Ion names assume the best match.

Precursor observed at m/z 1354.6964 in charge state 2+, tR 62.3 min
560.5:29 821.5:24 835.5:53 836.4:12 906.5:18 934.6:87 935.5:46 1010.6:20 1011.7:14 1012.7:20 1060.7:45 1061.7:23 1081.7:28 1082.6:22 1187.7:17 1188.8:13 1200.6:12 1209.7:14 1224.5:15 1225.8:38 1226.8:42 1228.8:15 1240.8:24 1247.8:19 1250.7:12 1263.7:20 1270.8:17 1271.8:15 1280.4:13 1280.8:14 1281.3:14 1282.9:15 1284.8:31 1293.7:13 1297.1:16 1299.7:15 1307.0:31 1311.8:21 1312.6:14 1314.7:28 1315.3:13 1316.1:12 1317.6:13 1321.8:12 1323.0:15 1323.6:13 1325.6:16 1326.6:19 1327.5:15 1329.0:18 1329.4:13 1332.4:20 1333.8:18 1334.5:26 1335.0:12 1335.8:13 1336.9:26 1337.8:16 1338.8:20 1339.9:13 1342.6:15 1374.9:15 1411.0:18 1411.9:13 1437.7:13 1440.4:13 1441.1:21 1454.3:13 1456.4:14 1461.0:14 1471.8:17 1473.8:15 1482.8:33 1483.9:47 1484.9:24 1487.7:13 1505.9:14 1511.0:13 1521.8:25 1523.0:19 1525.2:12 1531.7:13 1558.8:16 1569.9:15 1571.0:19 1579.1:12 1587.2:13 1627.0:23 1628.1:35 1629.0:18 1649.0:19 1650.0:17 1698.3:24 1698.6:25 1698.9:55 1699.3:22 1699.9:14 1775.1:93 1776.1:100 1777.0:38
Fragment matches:
1060.7	y9
1374.9	y13
1521.8	y14 +F
1775.1	y17 +PGV
835.5	b5
934.6	b6 +V
1187.7	b9 +PGV
1649.0	b14
906.5	a6
836.4	b5 isotope
935.5	b6 isotope
1061.7	y9 isotope
1188.8	b9 isotope
1523.0	y14 isotope
1650.0	b14 isotope
1776.1	y17 isotope
Sequences that fit:
#1 [TMT6plex]-MMQTNVPGVFAAGDAVTFPLAWR [low]

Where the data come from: Material from Mus musculus was analysed. The sample: material: cerebral cortex; time: adult; extract: N-glycopeptides (HILIC and multi-lectin enrichment, PNGase F deglycosylated); fraction: 15. Peptides were generated by digestion with trypsin. Instrument: Orbitrap Fusion Lumos, CID. The fragment scans are low resolution (about ±0.5 m/z).